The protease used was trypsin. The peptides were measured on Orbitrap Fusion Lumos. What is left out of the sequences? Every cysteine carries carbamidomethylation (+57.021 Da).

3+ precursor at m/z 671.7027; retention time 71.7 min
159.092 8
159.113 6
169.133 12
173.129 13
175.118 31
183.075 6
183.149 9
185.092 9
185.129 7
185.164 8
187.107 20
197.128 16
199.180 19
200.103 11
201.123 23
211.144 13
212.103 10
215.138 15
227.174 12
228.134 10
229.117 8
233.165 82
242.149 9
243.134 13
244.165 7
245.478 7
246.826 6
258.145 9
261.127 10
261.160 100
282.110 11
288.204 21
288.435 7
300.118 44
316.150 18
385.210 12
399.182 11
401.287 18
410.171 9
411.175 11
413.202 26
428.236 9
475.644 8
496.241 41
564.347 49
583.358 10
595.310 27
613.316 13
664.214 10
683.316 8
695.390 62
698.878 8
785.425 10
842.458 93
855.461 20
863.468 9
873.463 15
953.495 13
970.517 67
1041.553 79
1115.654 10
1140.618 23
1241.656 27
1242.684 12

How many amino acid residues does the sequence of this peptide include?
Number of residues: 17.

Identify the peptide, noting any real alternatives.
FLVPSDLTVAQFMYIIR (confidence 0.99)

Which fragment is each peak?
261.160 b2, 842.458 y6, 233.165 a2, 1041.553 y8, 970.517 y7, 695.390 y5, 564.347 y4, 300.118 int(PSD), 175.118 y1, 413.202 int(PSDL), 1140.618 y9, 201.123 int(TV), 288.204 y2, 855.461 b8-H2O, 199.180 int(II-CO), 316.150 int(SDL), 401.287 y3, 197.128 int(VP), 873.463 b8, 215.138 int(LT), 953.495 y7-NH3, 613.316 int(PSDLTV), 173.129 int(TV-CO), 169.133 int(VP-CO), 227.174 int(II), 282.110 int(PSD-H2O), 200.103 int(AQ), 185.092 int(PS), 229.117 int(DL)

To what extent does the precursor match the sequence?
Calculated m/z: 671.7008; error: +2.9 ppm.

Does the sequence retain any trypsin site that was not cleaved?
There are none.